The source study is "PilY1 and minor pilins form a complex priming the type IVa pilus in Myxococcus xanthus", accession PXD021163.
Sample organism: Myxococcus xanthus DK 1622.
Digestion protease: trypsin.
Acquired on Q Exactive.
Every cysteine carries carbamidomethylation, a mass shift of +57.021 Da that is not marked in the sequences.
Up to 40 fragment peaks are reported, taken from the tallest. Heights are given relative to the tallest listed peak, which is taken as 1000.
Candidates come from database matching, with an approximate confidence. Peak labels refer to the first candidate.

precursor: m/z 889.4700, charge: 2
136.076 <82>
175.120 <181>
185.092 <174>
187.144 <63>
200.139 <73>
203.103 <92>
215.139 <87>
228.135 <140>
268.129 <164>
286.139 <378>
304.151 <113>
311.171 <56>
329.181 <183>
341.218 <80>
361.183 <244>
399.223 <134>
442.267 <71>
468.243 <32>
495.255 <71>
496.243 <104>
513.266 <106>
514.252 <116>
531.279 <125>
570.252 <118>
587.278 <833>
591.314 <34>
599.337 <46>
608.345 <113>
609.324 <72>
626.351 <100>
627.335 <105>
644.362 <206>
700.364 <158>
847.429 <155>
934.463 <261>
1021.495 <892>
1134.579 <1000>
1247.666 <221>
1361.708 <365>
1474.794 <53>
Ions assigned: y1 +R = 175.120 | y3 +GE = 361.183 | y5 +PE = 587.278 | y6 +I = 700.364 | y7 +F = 847.429 | y8 +S = 934.463 | y9 +S = 1021.495 | y10 +I = 1134.579 | y11 +I = 1247.666 | y12 +N = 1361.708 | b2 +TT = 203.103 | b3 +T = 304.151 | b5 +LN = 531.279 | b6 +I = 644.362 | b14 = 1474.794 | y5-NH3 = 570.252 | b2-H2O = 185.092 | b3-H2O = 286.139 | b4-H2O = 399.223 | b5-H2O = 513.266 | b5-NH3 = 514.252 | b6-H2O = 626.351 | b6-NH3 = 627.335 | TL-CO internal = 187.144 | LN-CO internal = 200.139 | TL internal = 215.139 | LN internal = 228.135 | TLN-H2O internal = 311.171 | TLN internal = 329.181 | LNI internal = 341.218 | TLNI internal = 442.267
Interpretation: TTTLNIISSFIPEGER 99%
Elemental formula: C78H128N20O27
Calculated mass: 1776.9258 Da
Intensity explained: 91%
Source protein: Type II/IV secretion system protein (MXAN_3107, Q1D7R3)
Stretches of unproven order: P12-E13